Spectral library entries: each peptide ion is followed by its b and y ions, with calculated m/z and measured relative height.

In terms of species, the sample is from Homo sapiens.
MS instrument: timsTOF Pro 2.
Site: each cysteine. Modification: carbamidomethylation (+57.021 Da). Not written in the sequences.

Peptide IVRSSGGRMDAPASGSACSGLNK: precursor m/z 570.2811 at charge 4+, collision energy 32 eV
[980.447, 29] "y10"
[952.939, 28] "b20^2"
[893.415, 37] "y9"
[836.393, 28] "y8"
[813.469, 3] "b8"
[800.897, 55] "b17^2"
[765.378, 39] "b16^2"
[749.361, 28] "y7"
[721.862, 41] "b15^2"
[693.351, 40] "b14^2"
[678.324, 43] "y6"
[649.835, 76] "b13^2"
[614.317, 50] "b12^2"
[565.790, 100] "b11^2"
[530.272, 76] "b10^2"
[518.293, 36] "y5"
[431.261, 35] "y4"
[374.240, 22] "y3"

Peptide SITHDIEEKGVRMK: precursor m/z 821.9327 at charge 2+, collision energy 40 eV
[1209.611, 83] "b11"
[1204.635, 26] "y10"
[1089.609, 53] "y9"
[1053.521, 53] "b9"
[976.524, 42] "y8"
[925.426, 48] "b8"
[847.482, 54] "y7"
[796.384, 100] "b7"
[718.439, 47] "y6"
[667.341, 90] "b6"
[590.344, 83] "y5"
[554.257, 60] "b5"

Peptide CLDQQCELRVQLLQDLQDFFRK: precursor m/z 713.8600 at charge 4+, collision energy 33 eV
[1302.593, 29] "b10"
[1196.606, 42] "y9"
[1104.583, 66] "y17^2"
[1068.547, 36] "y8"
[953.520, 45] "y7"
[950.456, 70] "b15^2"
[934.339, 33] "b7"
[903.505, 62] "y14^2"
[840.436, 34] "y6"
[828.913, 85] "b13^2"
[775.920, 65] "y12^2"
[772.371, 40] "b12^2"
[715.829, 100] "b11^2"
[712.378, 73] "y5"
[645.266, 67] "b5"
[602.266, 33] "b9^2"
[598.807, 95] "y9^2"
[597.351, 80] "y4"
[477.264, 89] "y7^2"
[389.149, 7] "b3"
[299.179, 55] "y4^2"
[274.122, 63] "b2"

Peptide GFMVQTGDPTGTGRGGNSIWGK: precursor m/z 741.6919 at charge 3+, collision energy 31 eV
[1192.530, 18] "b12"
[1091.483, 19] "b11"
[1034.461, 22] "b10"
[1010.471, 34] "b20^2"
[1009.989, 39] "y20^2"
[944.469, 43] "y19^2"
[894.935, 100] "y18^2"
[836.361, 18] "b8"
[830.906, 77] "y17^2"
[780.382, 62] "y16^2"
[751.871, 37] "y15^2"
[694.357, 32] "y14^2"
[664.312, 31] "b6"
[563.265, 30] "b5"
[516.273, 44] "y10^2"
[435.206, 40] "b4"
[390.214, 17] "y3"
[336.138, 96] "b3"
[205.097, 31] "b2"

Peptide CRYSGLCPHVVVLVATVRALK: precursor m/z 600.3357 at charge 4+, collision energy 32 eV
[1267.846, 13] "y12"
[1168.778, 13] "y11"
[1070.069, 16] "b19^2"
[1069.709, 8] "y10"
[994.423, 2] "b8"
[970.641, 18] "y9"
[916.551, 6] "y17^2"
[897.371, 30] "b7"
[857.557, 37] "y8"
[856.442, 26] "b15^2"
[831.498, 29] "y15^2"
[820.924, 22] "b14^2"
[771.389, 34] "b13^2"
[758.488, 54] "y7"
[751.482, 20] "y14^2"
[737.340, 28] "b6"
[714.847, 51] "b12^2"
[702.956, 41] "y13^2"
[687.451, 47] "y6"
[665.313, 100] "b11^2"
[634.427, 33] "y12^2"
[624.256, 23] "b5"
[615.779, 47] "b10^2"
[586.404, 23] "y5"
[584.892, 24] "y11^2"
[567.234, 24] "b4"
[566.245, 80] "b9^2"
[487.335, 28] "y4"
[379.748, 28] "y7^2"
[369.174, 30] "b6^2"
[344.229, 31] "y6^2"
[331.234, 21] "y3"

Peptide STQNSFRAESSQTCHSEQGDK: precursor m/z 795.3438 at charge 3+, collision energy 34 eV
[1098.472, 100] "y19^2"
[1033.435, 72] "b18^2"
[960.384, 36] "y8"
[800.353, 100] "y7"
[638.765, 8] "y11^2"
[480.696, 57] "y8^2"
[447.220, 72] "y4"
[431.188, 81] "b4"

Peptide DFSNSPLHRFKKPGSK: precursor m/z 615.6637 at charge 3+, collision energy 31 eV
[865.478, 38] "y15^2"
[791.944, 67] "y14^2"
[791.477, 100] "y7"
[748.428, 99] "y13^2"
[691.407, 96] "y12^2"
[647.891, 93] "y11^2"
[516.314, 84] "y5"
[388.219, 49] "y4"

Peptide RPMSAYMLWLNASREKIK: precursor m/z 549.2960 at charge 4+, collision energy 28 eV
[1244.711, 10] "y10"
[1058.632, 4] "y9"
[1024.532, 8] "b17^2"
[950.459, 18] "b8"
[945.548, 23] "y8"
[837.375, 38] "b7"
[831.505, 16] "y7"
[826.453, 25] "y13^2"
[760.468, 11] "y6"
[744.921, 35] "y12^2"
[706.334, 100] "b6"
[679.401, 66] "y11^2"
[673.436, 14] "y5"
[622.859, 69] "y10^2"
[543.271, 45] "b5"
[529.819, 44] "y9^2"
[475.733, 16] "b8^2"
[473.277, 24] "y8^2"
[472.234, 6] "b4"
[419.191, 19] "b7^2"
[416.256, 29] "y7^2"
[388.292, 12] "y3"
[385.202, 22] "b3"
[353.671, 30] "b6^2"
[260.197, 14] "y2"